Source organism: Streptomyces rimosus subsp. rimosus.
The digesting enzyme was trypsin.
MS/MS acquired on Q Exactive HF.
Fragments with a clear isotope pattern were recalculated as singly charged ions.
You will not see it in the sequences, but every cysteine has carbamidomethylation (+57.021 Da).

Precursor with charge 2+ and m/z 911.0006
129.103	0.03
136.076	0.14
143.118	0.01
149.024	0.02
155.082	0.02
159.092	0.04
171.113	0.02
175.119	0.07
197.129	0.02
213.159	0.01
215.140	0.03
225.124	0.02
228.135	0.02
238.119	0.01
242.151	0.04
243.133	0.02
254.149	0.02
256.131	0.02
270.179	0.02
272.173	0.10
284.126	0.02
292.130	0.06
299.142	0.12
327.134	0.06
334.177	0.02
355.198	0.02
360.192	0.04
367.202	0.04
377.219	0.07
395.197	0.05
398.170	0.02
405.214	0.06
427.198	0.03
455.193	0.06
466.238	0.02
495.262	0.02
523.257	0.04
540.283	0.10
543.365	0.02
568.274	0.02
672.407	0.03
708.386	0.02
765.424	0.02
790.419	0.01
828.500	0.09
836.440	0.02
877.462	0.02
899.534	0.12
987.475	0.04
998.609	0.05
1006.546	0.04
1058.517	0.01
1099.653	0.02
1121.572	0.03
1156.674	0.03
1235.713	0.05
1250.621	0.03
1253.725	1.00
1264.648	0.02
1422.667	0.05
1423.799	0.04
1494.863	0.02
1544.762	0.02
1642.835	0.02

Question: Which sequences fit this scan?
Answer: YYAGLPGTVAGVEALIAR
Assignment confidence: confident
Next best: none found

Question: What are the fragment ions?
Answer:
136.076,immonium Y
143.118,GL-CO internal
155.082,PG internal
171.113,GL internal
175.119,y1
228.135,VAG internal
238.119,PGT-H2O internal
242.151,AGL internal
256.131,PGT internal
292.130,YAG internal
299.142,a2
327.134,b2
355.198,PGTV internal
398.170,b3
405.214,YAGL internal
427.198,a4
455.193,b4
540.283,a5
543.365,y5
568.274,b5
672.407,y6
828.500,y8
899.534,y9
998.609,y10
1099.653,y11
1156.674,y12
1235.713,y13-H2O
1253.725,y13
1494.863,y16